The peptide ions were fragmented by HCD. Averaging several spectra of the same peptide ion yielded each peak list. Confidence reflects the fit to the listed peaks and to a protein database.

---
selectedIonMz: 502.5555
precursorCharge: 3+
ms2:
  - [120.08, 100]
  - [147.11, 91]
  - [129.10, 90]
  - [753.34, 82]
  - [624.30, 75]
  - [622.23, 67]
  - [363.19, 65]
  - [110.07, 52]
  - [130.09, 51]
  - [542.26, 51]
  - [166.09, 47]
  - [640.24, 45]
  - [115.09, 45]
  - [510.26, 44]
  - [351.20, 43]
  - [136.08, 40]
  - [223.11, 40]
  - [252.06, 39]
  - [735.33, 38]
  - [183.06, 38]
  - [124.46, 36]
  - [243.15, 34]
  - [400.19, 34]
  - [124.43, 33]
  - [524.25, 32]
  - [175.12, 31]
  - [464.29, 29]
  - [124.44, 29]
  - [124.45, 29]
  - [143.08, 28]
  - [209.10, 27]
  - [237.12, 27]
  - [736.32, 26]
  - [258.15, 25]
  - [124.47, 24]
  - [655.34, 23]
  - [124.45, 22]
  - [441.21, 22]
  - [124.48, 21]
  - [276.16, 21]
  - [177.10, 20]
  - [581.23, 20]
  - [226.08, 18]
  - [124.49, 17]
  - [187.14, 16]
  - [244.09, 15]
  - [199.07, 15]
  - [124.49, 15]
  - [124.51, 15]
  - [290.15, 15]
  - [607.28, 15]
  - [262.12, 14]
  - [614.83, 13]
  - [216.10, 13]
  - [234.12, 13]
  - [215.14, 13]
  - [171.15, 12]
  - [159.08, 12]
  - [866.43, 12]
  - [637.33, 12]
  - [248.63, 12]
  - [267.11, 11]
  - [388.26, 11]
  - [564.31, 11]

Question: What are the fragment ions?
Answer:
- 147.11: y1
- 276.16: y2
- 363.19: y3
- 510.26: y4
- 624.30: y5
- 866.43: y7
- 243.15: b2
- 640.24: b5
- 129.10: y1-H2O
- 130.09: y1-NH3
- 258.15: y2-H2O
- 607.28: y5-NH3
- 736.32: y6-NH3
- 441.21: b4-H3PO4
- 542.26: b5-H3PO4
- 622.23: b5-H2O
- 655.34: b6-H3PO4
- 187.14: int TL-CO
- 215.14: int TL
- 216.10: int EN-CO
- 226.08: int EN-H2O
- 234.12: int NF-CO
- 244.09: int EN
- 262.12: int NF
- 120.08: immonium F

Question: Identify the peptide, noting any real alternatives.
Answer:
1. KNS[Phospho]ETLENFSEK [98%]

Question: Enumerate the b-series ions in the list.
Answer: b2 and b5.

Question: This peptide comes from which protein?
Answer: Oligopeptide transport system permease protein OppC (oppC, P0AFH6), residues 6 to 17.